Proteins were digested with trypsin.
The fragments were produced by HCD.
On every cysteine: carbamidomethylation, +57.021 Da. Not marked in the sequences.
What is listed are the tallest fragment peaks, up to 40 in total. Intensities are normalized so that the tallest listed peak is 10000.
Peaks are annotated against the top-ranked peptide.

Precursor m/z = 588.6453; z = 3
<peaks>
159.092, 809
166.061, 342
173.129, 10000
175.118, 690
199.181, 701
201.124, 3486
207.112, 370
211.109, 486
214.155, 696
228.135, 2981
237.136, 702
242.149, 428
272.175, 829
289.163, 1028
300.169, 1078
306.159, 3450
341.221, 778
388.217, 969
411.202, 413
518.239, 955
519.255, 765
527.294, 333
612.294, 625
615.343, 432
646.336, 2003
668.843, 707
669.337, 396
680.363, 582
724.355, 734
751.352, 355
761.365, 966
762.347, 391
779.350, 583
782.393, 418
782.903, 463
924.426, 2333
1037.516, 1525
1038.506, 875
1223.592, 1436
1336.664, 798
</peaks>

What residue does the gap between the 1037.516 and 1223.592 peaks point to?
A difference of 186.076 is observed; it matches tryptophan (W), residue mass 186.079.

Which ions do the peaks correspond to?
175.118 = y1; 306.159 = y2; 518.239 = y4; 646.336 = y5; 761.365 = y6; 924.426 = y7; 1037.516 = y8; 519.255 = y8²⁺; 1223.592 = y9; 612.294 = y9²⁺; 1336.664 = y10; 668.843 = y10²⁺; 782.393 = y12²⁺; 201.124 = b2; 724.355 = y11-NH3²⁺; 615.343 = b10-NH3²⁺; 173.129 = a2; 214.155 = internal QI-CO; 228.135 = internal VQ; 242.149 = internal QI; 272.175 = internal IW-CO; 300.169 = internal IW; 341.221 = internal VQI; 527.294 = internal VQIW; 159.092 = imm. W

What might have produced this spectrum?
TVVQIWLYDKPDMR - 99%

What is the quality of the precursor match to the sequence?
Theoretical m/z = 588.6432, thus error = +3.6 ppm.